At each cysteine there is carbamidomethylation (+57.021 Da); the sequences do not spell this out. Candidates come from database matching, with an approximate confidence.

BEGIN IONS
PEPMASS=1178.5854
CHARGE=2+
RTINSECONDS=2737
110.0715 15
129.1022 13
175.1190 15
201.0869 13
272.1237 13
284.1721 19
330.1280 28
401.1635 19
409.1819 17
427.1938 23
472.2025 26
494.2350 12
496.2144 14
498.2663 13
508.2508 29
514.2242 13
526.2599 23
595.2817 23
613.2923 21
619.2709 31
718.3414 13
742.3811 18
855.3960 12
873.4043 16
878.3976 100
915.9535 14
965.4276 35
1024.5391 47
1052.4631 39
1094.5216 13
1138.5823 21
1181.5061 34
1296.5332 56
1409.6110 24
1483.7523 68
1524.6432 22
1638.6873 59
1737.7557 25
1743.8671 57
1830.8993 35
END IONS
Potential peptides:
#1 GGPGSAVSPYPTFNPSSDVAALHK | fairly high, 90%
Modified residues: none; Theoretical neutral mass: 2355.1495 Da; Organism: Homo sapiens; Precursor neutral mass: 2355.156 Da; Order not shown by the fragments: G1-A6, P9-Y10, P11-F13, P15-L22, H23-K24
Fragment matches: 284.17 y2, 1024.54 y10, 1138.58 y11, 1483.75 y14, 742.38 y14++, 1743.87 y16, 1830.90 y17, 915.95 y17++, 427.19 b6, 526.26 b7, 613.29 b8, 873.40 b10, 129.10 y1-H2O, 409.18 b6-H2O, 508.25 b7-H2O, 595.28 b8-H2O, 855.40 b10-H2O, 498.27 a7, 272.12 internal PSS, 110.07 immonium H

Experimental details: The sample is from Homo sapiens. The peptides come from proteins digested with trypsin. For these measurements the instrument was Q Exactive and fragmentation was done by HCD.